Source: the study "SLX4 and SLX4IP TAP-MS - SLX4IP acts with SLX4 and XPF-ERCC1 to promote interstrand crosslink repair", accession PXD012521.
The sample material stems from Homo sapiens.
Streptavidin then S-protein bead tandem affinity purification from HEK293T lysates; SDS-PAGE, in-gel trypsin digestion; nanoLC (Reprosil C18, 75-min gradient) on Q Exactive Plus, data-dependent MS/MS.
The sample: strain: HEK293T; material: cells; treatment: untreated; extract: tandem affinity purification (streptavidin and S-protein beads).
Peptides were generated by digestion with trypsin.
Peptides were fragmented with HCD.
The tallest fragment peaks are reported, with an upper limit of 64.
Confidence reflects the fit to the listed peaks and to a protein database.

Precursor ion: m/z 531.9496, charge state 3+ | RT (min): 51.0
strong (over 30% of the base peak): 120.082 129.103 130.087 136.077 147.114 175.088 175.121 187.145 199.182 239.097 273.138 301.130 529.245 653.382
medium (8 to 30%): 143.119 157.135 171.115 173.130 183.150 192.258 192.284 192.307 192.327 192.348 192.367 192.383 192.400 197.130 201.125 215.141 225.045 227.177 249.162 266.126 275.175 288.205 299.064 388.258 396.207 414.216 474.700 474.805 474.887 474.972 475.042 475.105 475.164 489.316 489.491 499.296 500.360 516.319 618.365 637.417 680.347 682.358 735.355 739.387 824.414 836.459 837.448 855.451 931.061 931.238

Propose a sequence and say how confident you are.
- HYLDPLW[Oxidation]HQLGAK 0.90

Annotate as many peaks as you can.
129.103: y1-H2O, 136.077: imm Y, 529.245: b4, 301.130: b2, 653.382: y6, 273.138: a2, 147.114: y1, 130.087: y1-NH3, 855.451: y7, 396.207: b3-H2O, 739.387: b6, 516.319: y5, 499.296: y5-NH3, 201.125: y2-NH3, 275.175: y3, 414.216: b3, 388.258: y4